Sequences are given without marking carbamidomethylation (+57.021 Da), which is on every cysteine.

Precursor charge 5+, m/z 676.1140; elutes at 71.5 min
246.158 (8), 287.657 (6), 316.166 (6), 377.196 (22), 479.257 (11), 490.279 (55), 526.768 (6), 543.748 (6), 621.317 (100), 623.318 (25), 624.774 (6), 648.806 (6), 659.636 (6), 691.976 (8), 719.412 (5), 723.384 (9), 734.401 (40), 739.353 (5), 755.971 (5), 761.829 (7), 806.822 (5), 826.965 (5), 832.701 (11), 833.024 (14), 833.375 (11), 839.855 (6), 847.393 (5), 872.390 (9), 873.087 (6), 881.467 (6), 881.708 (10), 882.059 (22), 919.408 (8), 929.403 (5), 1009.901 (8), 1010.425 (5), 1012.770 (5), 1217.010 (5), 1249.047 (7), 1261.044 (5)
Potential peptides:
1) VIEHIMEDLDTNADKQLSFEEFIMLMAR with a calcium ion in place of two protons (+37.947 Da) (unlocalised) (0.40)
2) anything else (0.60)
Peak identities: 621.317 = y5, 490.279 = y4, 734.401 = y6, 377.196 = y3, 832.701 = b21(3+), 479.257 = b4, 881.708 = b22(3+), 723.384 = b6, 919.408 = b23(3+), 246.158 = y2, 881.467 = y7, 316.166 = internal-LMA, 648.806 = b11(2+)

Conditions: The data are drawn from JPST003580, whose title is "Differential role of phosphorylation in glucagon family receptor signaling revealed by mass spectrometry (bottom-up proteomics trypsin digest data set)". Sample from Homo sapiens. Conditions of this sample: strain: FreeStyle 293-F; material: cells; treatment: vehicle (DMSO); time: 10 min. Digested with trypsin.